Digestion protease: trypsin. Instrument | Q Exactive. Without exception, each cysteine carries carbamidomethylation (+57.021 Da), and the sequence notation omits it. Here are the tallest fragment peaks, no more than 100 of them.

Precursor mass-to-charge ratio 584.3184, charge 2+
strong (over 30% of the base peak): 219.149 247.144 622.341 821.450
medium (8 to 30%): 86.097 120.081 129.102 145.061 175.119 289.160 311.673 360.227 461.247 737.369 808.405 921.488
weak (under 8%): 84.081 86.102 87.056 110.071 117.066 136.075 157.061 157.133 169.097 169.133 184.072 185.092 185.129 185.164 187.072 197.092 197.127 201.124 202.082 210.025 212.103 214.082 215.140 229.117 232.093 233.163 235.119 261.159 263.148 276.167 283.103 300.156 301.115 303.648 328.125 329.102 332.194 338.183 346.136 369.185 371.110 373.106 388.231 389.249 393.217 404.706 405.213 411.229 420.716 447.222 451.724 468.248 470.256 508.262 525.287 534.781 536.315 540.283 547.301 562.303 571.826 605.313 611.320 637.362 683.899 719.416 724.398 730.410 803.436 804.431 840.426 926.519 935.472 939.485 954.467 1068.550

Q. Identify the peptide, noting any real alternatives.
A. VFLADPHVGGR (prob. 99%)

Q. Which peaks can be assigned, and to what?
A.
86.097 → immonium L/I
110.071 → immonium H
120.081 → immonium F
157.133 → int LA-28
175.119 → y1
185.129 → int LA
187.072 → int AD
219.149 → a2
233.163 → int FL-28
235.119 → int PH
247.144 → b2
261.159 → int FL
263.148 → y5^2+
289.160 → y3
300.156 → int LAD
311.673 → y6^2+
332.194 → int FLA
360.227 → b3
369.185 → y7^2+
388.231 → y4
404.706 → y8^2+
447.222 → int FLAD
461.247 → y9^2+
508.262 → y5-17
525.287 → y5
534.781 → y10^2+
605.313 → y6-17
622.341 → y6
737.369 → y7
808.405 → y8
921.488 → y9
1068.550 → y10

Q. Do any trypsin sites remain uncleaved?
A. None present.

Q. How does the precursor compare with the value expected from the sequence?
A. m/z (calc) = 584.3171; error = +2.2 ppm.

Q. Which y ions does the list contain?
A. y1, y3, y4, y5, y6, y7, y8, y9 and y10.